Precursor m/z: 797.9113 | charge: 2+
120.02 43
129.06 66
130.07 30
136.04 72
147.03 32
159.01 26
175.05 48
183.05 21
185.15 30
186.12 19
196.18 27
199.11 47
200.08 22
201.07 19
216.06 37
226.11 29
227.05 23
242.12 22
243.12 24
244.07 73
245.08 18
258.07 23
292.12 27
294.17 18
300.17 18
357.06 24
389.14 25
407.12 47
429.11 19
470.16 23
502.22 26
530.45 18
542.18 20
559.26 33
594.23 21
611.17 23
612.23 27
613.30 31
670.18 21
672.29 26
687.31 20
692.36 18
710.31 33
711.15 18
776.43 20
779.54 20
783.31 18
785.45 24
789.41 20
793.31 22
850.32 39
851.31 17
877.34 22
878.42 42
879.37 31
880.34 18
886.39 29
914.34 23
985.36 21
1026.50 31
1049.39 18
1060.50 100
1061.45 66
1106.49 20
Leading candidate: NEYQPIYQGILEK (confident, 99%)
PTMs: none
Elemental formula: C73H111N17O23
Theoretical neutral mass: 1593.8039 Da
Intensity explained: 36%
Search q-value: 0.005
From protein: Dystonin-like (A0A913WYD5)
Position in protein: 6707-6719
Labelled peaks: 147.03 (y(1) +K), 389.14 (y(3) +LE), 502.22 (y(4) +I), 559.26 (y(5) +G), 687.31 (y(6) +Q), 850.32 (y(7) +Y), 1060.50 (y(9) +PI), 244.07 (b(2) +NE), 407.12 (b(3) +Y), 129.06 (y(1)-H2O), 258.07 (y(2)-H2O), 216.06 (a(2)), 136.04 (Imm-Y), 851.31 (y(7) isotope), 1061.45 (y(9) isotope)

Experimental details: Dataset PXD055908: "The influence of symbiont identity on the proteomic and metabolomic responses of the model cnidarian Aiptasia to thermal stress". Taxon: Exaiptasia diaphana. Enzyme used for proteolysis: trypsin. Recorded with HCD fragmentation (instrument: Orbitrap Fusion Lumos). The fragment scans are low resolution (about ±0.5 m/z).